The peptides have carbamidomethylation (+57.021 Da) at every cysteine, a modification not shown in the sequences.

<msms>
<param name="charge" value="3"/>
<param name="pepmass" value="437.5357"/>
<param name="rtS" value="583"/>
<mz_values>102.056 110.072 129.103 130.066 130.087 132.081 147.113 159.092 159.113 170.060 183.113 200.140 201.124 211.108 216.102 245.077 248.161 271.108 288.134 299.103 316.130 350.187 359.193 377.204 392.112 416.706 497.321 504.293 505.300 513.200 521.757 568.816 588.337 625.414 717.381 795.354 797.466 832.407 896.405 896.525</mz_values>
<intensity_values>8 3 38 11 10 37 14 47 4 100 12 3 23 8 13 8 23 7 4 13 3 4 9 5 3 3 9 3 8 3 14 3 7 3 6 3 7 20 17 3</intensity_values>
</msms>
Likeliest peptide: WEVDEM(+15.99)KETK [near certain, 99%]
Explained intensity: 43%
Marked peaks:
| m/z | ion |
|---|---|
| 102.056 | imm E |
| 129.103 | y1-H2O |
| 130.087 | y1-NH3 |
| 147.113 | y1 |
| 159.092 | imm W |
| 248.161 | y2 |
| 288.134 | a2 |
| 316.130 | b2 |
| 359.193 | y3-H2O |
| 377.204 | y3 |
| 392.112 | internal-DEM(+15.99) |
| 505.300 | y4 |
| 588.337 | y5-CH4SO |
| 717.381 | y6-CH4SO |
| 832.407 | y7-CH4SO |
| 896.405 | y7 |

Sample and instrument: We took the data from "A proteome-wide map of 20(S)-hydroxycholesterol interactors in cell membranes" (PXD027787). The sample was prepared from Mus musculus. Digestion of the proteins employed trypsin. Fragmented by HCD.